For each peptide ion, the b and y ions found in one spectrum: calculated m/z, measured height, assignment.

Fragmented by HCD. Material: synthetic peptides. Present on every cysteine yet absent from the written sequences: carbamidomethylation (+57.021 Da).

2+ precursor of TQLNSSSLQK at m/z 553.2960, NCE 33
147.113 8 y1
230.114 100 b2
275.171 10 y2
343.198 9 b3
388.255 5 y3
457.241 1 b4
475.287 7 y4
502.772 2 y9^2+
562.320 10 y5
649.352 23 y6
763.394 47 y7
876.479 86 y8
1004.537 1 y9

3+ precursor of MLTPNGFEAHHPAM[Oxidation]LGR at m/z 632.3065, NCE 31
175.119 5 y1
232.140 3 y2
245.132 44 b2
330.679 8 y6^2+
345.224 2 y3
346.180 20 b3
399.208 9 y7^2+
467.737 3 y8^2+
492.260 2 y4
503.256 4 y9^2+
563.297 3 y5
567.777 5 y10^2+
641.311 6 y11^2+
660.350 59 y6
669.822 23 y12^2+
726.844 28 y13^2+
775.370 100 y14^2+
797.409 17 y7
825.894 32 y15^2+
882.436 6 y16^2+
934.468 7 y8
1005.505 6 y9
1134.547 2 y10

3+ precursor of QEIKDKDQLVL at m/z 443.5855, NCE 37
132.102 100 y1
231.170 14 y2
258.108 18 b2
371.193 6 b3
429.222 19 b7^2+
493.251 2 b8^2+
499.287 2 b4
614.314 12 b5
742.409 2 b6
857.436 9 b7

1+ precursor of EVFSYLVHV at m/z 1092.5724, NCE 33
229.118 18 b2
255.145 100 y2
354.214 23 y3
376.187 12 b3
463.219 11 b4
467.298 6 y4
626.282 12 b5
739.366 12 b6

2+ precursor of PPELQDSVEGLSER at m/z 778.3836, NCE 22
175.119 15 y1
195.113 2 b2
304.162 1 y2
324.155 8 b3
391.194 8 y3
437.239 11 b4
504.278 2 y4
561.299 25 y5
565.298 10 b5
680.325 42 b6
681.331 9 y12^2+
690.342 11 y6
729.857 100 y13^2+
767.357 2 b7
789.410 6 y7
866.425 5 b8
876.442 44 y8
991.469 17 y9
995.468 15 b9
1119.528 14 y10
1165.573 7 b11
1232.612 10 y11
1361.654 4 y12
1381.648 7 b13
1458.707 7 y13

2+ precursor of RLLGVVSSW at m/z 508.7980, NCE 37
205.097 100 y1
270.192 4 b2
292.129 55 y2
363.237 1 b7^2+
379.161 2 y3
383.277 5 b3
440.298 23 b4
539.366 78 b5
638.435 47 b6
725.467 35 b7
812.499 30 b8

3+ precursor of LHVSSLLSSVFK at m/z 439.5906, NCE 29
147.113 9 y1
251.150 20 b2
294.181 36 y2
340.703 5 y6^2+
350.219 17 b3
393.250 9 y3
437.251 7 b4
480.282 19 y4
524.283 22 b5
567.314 100 y5
637.367 43 b6
680.398 31 y6
750.451 4 b7

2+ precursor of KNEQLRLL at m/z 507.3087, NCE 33
132.102 28 y1
243.145 8 b2
245.186 7 y2
385.219 14 b6^2+
401.287 14 y3
441.761 8 b7^2+
514.371 20 y4
613.330 1 b5
642.430 26 y5
769.432 3 b6
771.472 47 y6
885.515 100 y7

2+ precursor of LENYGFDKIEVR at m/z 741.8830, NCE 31
175.119 20 y1
243.134 77 b2
274.187 29 y2
403.230 27 y3
482.267 4 y8^2+
516.314 28 y4
563.798 13 y9^2+
620.820 100 y10^2+
685.341 18 y11^2+
967.452 7 b8
1080.536 2 b9
1126.589 4 y9
1240.632 82 y10
1369.675 8 y11

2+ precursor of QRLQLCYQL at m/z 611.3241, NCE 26
132.102 9 y1
260.160 27 y2
285.167 9 b2
320.200 6 b5^2+
398.251 6 b3
400.216 26 b6^2+
423.224 13 y3
481.747 28 b7^2+
526.310 31 b4
545.777 24 b8^2+
583.254 8 y4
639.394 65 b5
696.339 3 y5
799.424 100 b6
962.488 86 b7
1090.546 20 b8

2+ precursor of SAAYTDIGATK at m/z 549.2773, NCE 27
147.113 2 y1
159.076 78 b2
230.114 48 b3
248.160 7 y2
376.219 13 y4
393.177 4 b4
434.724 7 y8^2+
489.303 17 y5
494.225 1 b5
604.330 21 y6
705.378 100 y7
868.441 83 y8
939.478 90 y9

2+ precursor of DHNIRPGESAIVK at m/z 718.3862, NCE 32
147.113 34 y1
246.181 44 y2
253.093 27 b2
359.265 5 y3
367.136 10 b3
480.220 5 b4
503.739 20 b9^2+
517.334 5 y5
539.257 100 b10^2+
592.343 5 y11^2+
595.799 46 b11^2+
636.321 15 b5
645.333 15 b12^2+
660.873 61 y12^2+
800.451 10 y8
919.438 7 b8
956.552 5 y9
1069.636 2 y10
1077.507 39 b10
1183.679 7 y11
1190.591 39 b11
1289.660 15 b12

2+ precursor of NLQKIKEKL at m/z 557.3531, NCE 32
132.102 62 y1
228.134 68 b2
260.197 56 y2
356.193 41 b3
389.239 24 y3
443.790 32 y7^2+
484.288 15 b4
491.806 100 b8^2+
500.332 44 y8^2+
517.334 63 y4
597.372 50 b5
630.419 69 y5
725.467 17 b6
758.513 96 y6
854.509 32 b7
886.572 90 y7

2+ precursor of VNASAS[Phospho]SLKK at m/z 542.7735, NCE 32
147.113 14 y1
214.119 100 b2
275.208 13 y2
285.156 27 b3
372.188 4 b4
388.292 4 y3
400.699 4 y7^2+
436.218 13 y8^2+
475.324 11 y4
493.239 27 y9^2+
642.322 8 y5
713.359 7 y6
800.391 29 y7
871.428 36 y8
985.471 13 y9